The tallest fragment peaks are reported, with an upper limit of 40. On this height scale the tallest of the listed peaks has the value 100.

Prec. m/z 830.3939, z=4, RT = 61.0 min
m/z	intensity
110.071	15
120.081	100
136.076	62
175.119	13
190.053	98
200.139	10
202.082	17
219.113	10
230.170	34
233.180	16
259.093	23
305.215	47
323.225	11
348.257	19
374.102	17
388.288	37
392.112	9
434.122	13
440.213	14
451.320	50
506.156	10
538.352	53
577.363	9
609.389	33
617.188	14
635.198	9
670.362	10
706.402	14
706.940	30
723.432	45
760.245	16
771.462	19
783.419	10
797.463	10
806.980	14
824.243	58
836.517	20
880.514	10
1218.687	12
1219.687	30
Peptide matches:
* [Acetyl]-M[Oxidation]EDM[Oxidation]NEYSNIEEFAEGSK[TMTpro]INASK[TMTpro] | 0.99
Modified residues: acetylation on the N-terminus, oxidation on M1, oxidation on M4, a TMTpro tag on K18 and a TMTpro tag on K23 | Molecular formula: C128[13C]14H222N30[15N]4O52S2 | Theoretical neutral mass: 3317.5565 Da | Bonds covered: 12 of 22 | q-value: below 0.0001 | Protein match: Heterogeneous nuclear ribonucleoprotein D-like (HNRNPDL, O14979) | Residues: 120-142 | Protein's organism: Homo sapiens
Peaks accounted for:
- 120.081: imm. F
- 136.076: imm. Y
- 190.053: b1
- 202.082: internal SN
- 219.113: internal FA
- 259.093: internal EE
- 305.215: tag ion
- 374.102: internal EDM[Oxidation]-18
- 392.112: internal EDM[Oxidation]
- 434.122: b3
- 451.320: y1
- 506.156: internal EDM[Oxidation]N
- 538.352: y2
- 577.363: internal GSK[TMTpro]
- 609.389: y3
- 706.402: y4-17
- 706.940: y8^2
- 723.432: y4
- 760.245: b6-64
- 771.462: y9^2
- 806.980: y10^2
- 824.243: b6
- 836.517: y5
- 880.514: y11^2

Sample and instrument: Taxonomy: Homo sapiens. Recorded for this sample: strain: LNCaP; material: nuclear lysate. The digesting enzyme was trypsin. MS2 spectra: HCD, acquired on Orbitrap Exploris 480.